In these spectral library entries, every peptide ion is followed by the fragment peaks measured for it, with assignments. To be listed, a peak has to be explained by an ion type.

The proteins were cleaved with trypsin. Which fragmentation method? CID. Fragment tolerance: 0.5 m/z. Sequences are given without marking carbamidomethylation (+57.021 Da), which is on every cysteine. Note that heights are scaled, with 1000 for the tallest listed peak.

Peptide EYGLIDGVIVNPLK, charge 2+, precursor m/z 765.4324
-----
357.1  237 (y3)
445.2  194 (b4-H2O)
471.3  668 (y4)
570.3  160 (y5)
673.3  190 (b6-H2O)
683.4  1000 (y6)
684.3  216 (y6 iso1)
756.4  731 (parent-H2O^2)
829.4  226 (b8-H2O)
839.6  295 (y8)
840.5  125 (y8 iso1)
847.3  284 (b8)
942.5  216 (b9-H2O)
943.3  139 (b9-H2O iso1)
954.6  752 (y9)
955.4  375 (y9 iso1)
960.5  282 (b9)
1041.5  365 (b10-H2O)
1059.5  344 (b10)
1067.6  634 (y10)
1068.6  275 (y10 iso1)
1173.6  183 (b11)
-----
Assignment confidence: firm